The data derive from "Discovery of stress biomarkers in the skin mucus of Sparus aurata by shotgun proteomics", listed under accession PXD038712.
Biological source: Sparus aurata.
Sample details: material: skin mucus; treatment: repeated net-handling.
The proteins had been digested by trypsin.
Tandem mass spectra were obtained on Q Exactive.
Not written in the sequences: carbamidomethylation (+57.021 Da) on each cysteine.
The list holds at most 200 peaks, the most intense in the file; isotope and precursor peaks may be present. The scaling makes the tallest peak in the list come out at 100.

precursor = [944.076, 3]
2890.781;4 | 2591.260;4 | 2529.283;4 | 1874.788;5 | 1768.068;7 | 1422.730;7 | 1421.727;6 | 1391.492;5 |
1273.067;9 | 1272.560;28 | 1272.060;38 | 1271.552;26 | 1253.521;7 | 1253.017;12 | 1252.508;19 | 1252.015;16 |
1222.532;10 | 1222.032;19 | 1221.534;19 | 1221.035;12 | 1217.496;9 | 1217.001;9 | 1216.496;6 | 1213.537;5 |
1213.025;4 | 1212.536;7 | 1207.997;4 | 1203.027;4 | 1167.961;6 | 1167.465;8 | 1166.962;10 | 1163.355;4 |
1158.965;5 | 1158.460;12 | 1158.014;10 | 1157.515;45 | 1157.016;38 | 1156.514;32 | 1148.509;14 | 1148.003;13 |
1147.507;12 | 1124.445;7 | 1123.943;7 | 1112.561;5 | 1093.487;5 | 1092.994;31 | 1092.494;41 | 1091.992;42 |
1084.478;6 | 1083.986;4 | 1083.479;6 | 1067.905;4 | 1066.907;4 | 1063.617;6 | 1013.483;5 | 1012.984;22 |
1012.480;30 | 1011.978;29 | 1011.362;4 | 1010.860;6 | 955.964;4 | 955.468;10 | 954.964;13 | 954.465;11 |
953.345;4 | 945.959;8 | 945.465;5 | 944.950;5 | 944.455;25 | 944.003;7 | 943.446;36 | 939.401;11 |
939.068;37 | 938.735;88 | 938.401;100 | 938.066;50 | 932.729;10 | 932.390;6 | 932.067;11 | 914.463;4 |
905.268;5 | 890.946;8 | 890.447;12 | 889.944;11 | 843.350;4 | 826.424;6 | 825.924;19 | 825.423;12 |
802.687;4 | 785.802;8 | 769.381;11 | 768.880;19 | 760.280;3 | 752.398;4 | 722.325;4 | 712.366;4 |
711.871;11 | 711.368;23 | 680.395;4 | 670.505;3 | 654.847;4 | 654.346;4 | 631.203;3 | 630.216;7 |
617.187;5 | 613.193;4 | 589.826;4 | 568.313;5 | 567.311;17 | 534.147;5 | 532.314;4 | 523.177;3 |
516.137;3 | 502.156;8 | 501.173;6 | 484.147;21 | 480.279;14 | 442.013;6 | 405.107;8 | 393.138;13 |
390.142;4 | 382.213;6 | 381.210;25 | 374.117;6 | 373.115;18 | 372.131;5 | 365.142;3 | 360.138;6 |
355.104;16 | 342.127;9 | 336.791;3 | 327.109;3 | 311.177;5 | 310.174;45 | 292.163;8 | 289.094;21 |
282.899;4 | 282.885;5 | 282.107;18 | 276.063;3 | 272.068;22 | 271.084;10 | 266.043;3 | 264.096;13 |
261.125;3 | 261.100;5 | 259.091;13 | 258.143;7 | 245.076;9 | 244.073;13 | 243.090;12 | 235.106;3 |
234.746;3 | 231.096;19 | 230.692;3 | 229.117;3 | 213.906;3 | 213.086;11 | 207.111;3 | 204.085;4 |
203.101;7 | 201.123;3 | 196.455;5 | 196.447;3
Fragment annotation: {"310.174": "y2 +YK", "381.210": "y3 +A", "480.279": "y4 +V", "567.311": "y5 +S", "680.395": "y6 +L", "1063.617": "y9 +RNL", "532.314": "y9²⁺", "589.826": "y10²⁺ +D", "654.346": "y11²⁺ +E", "1421.727": "y12 +N", "711.368": "y12²⁺", "768.880": "y13²⁺ +D", "825.423": "y14²⁺ +L", "889.944": "y15²⁺ +E", "954.465": "y16²⁺ +E", "1011.978": "y17²⁺ +D", "1091.992": "y18²⁺ +C", "1156.514": "y19²⁺ +E", "1221.035": "y20²⁺ +E", "1271.552": "y21²⁺ +T", "289.094": "b2 +QC", "390.142": "b3 +T", "292.163": "y2-H2O", "945.959": "y16-NH3²⁺", "1083.479": "y18-NH3²⁺", "1147.507": "y19-H2O²⁺", "271.084": "b2-H2O", "272.068": "b2-NH3", "372.131": "b3-H2O", "373.115": "b3-NH3", "501.173": "b4-H2O", "502.156": "b4-NH3", "630.216": "b5-H2O", "631.203": "b5-NH3", "905.268": "b7-H2O", "1163.355": "b9-H2O", "953.345": "b15-H2O²⁺", "1010.860": "b16-NH3²⁺", "1066.907": "b17-H2O²⁺", "1123.943": "b18-NH3²⁺", "1166.962": "b19-H2O²⁺", "1216.496": "b20-H2O²⁺", "1252.015": "b21-H2O²⁺", "261.100": "a2", "938.066": "precursor-H2O³⁺", "938.401": "precursor-NH3³⁺", "201.123": "LS internal", "203.101": "TE-CO internal", "207.111": "AY-CO internal", "213.086": "TE-H2O internal", "229.117": "LD internal", "231.096": "TE internal", "235.106": "AY internal", "245.076": "DE internal", "258.143": "SVA internal", "259.091": "EE internal", "276.063": "CD internal", "342.127": "TEE-H2O internal", "360.138": "TEE internal", "374.117": "DEE internal", "405.107": "ECD internal", "534.147": "EECD internal", "311.177": "y2 iso1", "382.213": "y3 iso1", "568.313": "y5 iso1", "654.847": "y11²⁺ iso1", "711.871": "y12²⁺ iso1", "712.366": "y12²⁺ iso2", "769.381": "y13²⁺ iso1", "825.924": "y14²⁺ iso1", "826.424": "y14²⁺ iso2", "890.447": "y15²⁺ iso1", "890.946": "y15²⁺ iso2", "938.735": "precursor-NH3³⁺ iso1", "939.068": "precursor-NH3³⁺ iso2", "939.401": "precursor-NH3³⁺ iso3", "954.964": "y16²⁺ iso1", "955.468": "y16²⁺ iso2", "955.964": "y16²⁺ iso3", "1011.362": "b16-NH3²⁺ iso1", "1012.480": "y17²⁺ iso1", "1012.984": "y17²⁺ iso2", "1013.483": "y17²⁺ iso3", "1083.986": "y18-NH3²⁺ iso1", "1092.494": "y18²⁺ iso1", "1092.994": "y18²⁺ iso2", "1093.487": "y18²⁺ iso3", "1124.445": "b18-NH3²⁺ iso1", "1148.003": "y19-H2O²⁺ iso1", "1148.509": "y19-H2O²⁺ iso2", "1157.016": "y19²⁺ iso1", "1157.515": "y19²⁺ iso2", "1158.014": "y19²⁺ iso3", "1167.465": "b19-H2O²⁺ iso1", "1167.961": "b19-H2O²⁺ iso2", "1217.001": "b20-H2O²⁺ iso1", "1217.496": "b20-H2O²⁺ iso2", "1221.534": "y20²⁺ iso1", "1222.032": "y20²⁺ iso2", "1222.532": "y20²⁺ iso3", "1252.508": "b21-H2O²⁺ iso1", "1253.017": "b21-H2O²⁺ iso2", "1253.521": "b21-H2O²⁺ iso3", "1272.060": "y21²⁺ iso1", "1272.560": "y21²⁺ iso2", "1273.067": "y21²⁺ iso3", "1422.730": "y12 iso1"}
Peptide call: QCTEECDEELDNEDRNLLSVAYK
Match probability: 99%
Mods: only the fixed ones; Theoretical neutral mass: 2829.2069 Da; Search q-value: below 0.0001; Protein: 14-3-3 domain-containing protein (ywhaz, A0A671TNW1); Residues the ladder does not order: Q1-C2, R15-L17, Y22-K23